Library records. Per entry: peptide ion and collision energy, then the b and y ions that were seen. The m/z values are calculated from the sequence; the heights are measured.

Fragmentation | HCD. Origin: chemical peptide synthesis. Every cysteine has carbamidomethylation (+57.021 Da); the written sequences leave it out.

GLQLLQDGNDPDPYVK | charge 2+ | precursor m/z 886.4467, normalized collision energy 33
147.113 30 (y1)
171.113 20 (b2)
246.181 9 (y2)
299.171 100 (b3)
412.255 17 (b4)
506.297 65 (y4)
718.377 39 (y6)
833.404 8 (y7)
947.447 8 (y8)
1004.468 13 (y9)
1119.495 19 (y10)
1360.638 10 (y12)
1473.722 6 (y13)

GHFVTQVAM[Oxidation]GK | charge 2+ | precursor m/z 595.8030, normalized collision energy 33
147.113 39 (y1)
195.088 100 (b2)
204.134 15 (y2)
342.156 46 (b3)
422.207 12 (y4)
441.224 24 (b4)
750.381 23 (y7)
849.450 22 (y8)
996.518 35 (y9)

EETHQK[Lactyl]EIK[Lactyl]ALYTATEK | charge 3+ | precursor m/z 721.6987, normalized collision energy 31
147.113 34 (y1)
259.092 7 (b2)
276.155 33 (y2)
377.203 32 (y3)
413.190 5 (b6++)
448.240 28 (y4)
477.712 3 (b7++)
497.199 3 (b4)
534.254 16 (b8++)
548.798 12 (y9++)
549.288 54 (y5)
605.340 5 (y10++)
634.312 6 (b9++)
669.830 25 (b10++)
712.351 76 (y6)
825.374 12 (b6)
825.435 68 (y7)
896.472 100 (y8)
954.416 50 (b7)
1067.500 60 (b8)
1096.589 29 (y9)
1267.616 11 (b9)
1338.715 4 (y11)
1451.738 2 (b11)
1538.831 2 (y12)

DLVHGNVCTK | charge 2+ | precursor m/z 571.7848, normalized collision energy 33
147.113 17 (y1)
229.118 38 (b2)
248.160 10 (y2)
328.187 2 (b3)
408.191 100 (y3)
408.195 100 (y7++)
457.729 10 (y8++)
465.246 7 (b4)
507.260 6 (y4)
514.271 4 (y9++)
522.267 2 (b5)
621.302 7 (y5)
636.310 7 (b6)
678.324 56 (y6)
735.378 9 (b7)
815.383 51 (y7)
895.409 4 (b8)
996.457 2 (b9)

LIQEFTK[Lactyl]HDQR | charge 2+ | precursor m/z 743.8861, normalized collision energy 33
175.119 17 (y1)
227.175 18 (b2)
303.178 100 (y2)
355.234 16 (b3)
378.193 2 (y5++)
418.204 19 (y3)
428.717 3 (y6++)
484.277 7 (b4)
502.251 7 (y7++)
555.263 33 (y4)
566.773 3 (y8++)
630.802 9 (y9++)
687.344 10 (y10++)
755.379 23 (y5)
856.427 41 (y6)
1003.496 50 (y7)
1132.538 55 (y8)
1184.595 7 (b9)
1260.597 49 (y9)

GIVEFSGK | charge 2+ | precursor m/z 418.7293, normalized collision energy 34
147.113 46 (y1)
171.113 42 (b2)
204.134 57 (y2)
270.181 5 (b3)
291.166 100 (y3)
438.235 94 (y4)
567.277 62 (y5)
666.346 88 (y6)

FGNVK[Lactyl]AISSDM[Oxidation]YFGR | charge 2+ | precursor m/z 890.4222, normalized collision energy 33
175.119 51 (y1)
205.097 28 (b2)
232.140 23 (y2)
319.140 100 (b3)
379.209 8 (y3)
418.208 17 (b4)
542.272 11 (y4)
618.325 11 (b5)
689.308 11 (y5)
689.362 8 (b6)
978.399 38 (y8)
1091.483 21 (y9)
1162.520 30 (y10)

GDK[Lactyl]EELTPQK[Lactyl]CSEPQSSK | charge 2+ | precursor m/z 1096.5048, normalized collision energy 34
147.113 13 (y1)
321.177 32 (y3)
373.172 43 (b3)
546.288 100 (y5)
631.257 18 (b5)
762.363 27 (y7)
1070.500 16 (b9)

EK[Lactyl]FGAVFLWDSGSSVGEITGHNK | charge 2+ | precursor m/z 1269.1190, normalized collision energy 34
261.156 33 (y2)
330.166 100 (b2)
398.215 44 (y3)
455.236 54 (y4)
477.234 33 (b3)
534.256 13 (b4)
556.284 80 (y5)
605.293 48 (b5)
669.368 53 (y6)
704.361 24 (b6)
798.410 15 (y7)
851.430 15 (b7)
855.432 95 (y8)
954.500 21 (y9)
964.514 6 (b8)
1041.532 30 (y10)
1128.564 43 (y11)
1150.593 6 (b9)
1185.586 31 (y12)
1265.620 6 (b10)
1272.618 100 (y13)
1387.645 81 (y14)
1573.724 79 (y15)
1686.808 47 (y16)
1833.877 42 (y17)
1932.945 10 (y18)

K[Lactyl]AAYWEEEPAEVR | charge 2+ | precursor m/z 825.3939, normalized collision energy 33
175.119 37 (y1)
272.160 40 (b2)
274.187 19 (y2)
343.198 100 (b3)
571.320 42 (y5)
700.362 20 (y6)
829.405 27 (y7)
958.448 46 (y8)
1144.527 75 (y9)
1307.590 39 (y10)
1378.627 37 (y11)
1449.664 9 (y12)

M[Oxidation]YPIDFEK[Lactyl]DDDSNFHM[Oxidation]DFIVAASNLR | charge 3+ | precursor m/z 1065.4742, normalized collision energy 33
175.119 58 (y1)
288.203 25 (y2)
311.106 34 (b2)
402.246 20 (y3)
408.159 19 (b3)
489.278 39 (y4)
560.315 40 (y5)
631.352 100 (y6)
636.270 18 (b5)
730.421 74 (y7)
783.338 17 (b6)
843.505 37 (y8)
990.573 31 (y9)
1105.600 56 (y10)
1252.635 26 (y11)

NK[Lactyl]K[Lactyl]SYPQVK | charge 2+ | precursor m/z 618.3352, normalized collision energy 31
147.113 40 (y1)
236.150 1 (y4++)
246.181 22 (y2)
315.166 72 (b2)
374.240 8 (y3)
383.193 4 (b5++)
461.256 2 (y7++)
471.293 100 (y4)
515.282 25 (b3)
561.314 14 (y8++)
602.314 13 (b4)
634.356 29 (y5)
721.388 58 (y6)
921.504 84 (y7)
1089.557 2 (b8)
1121.620 2 (y8)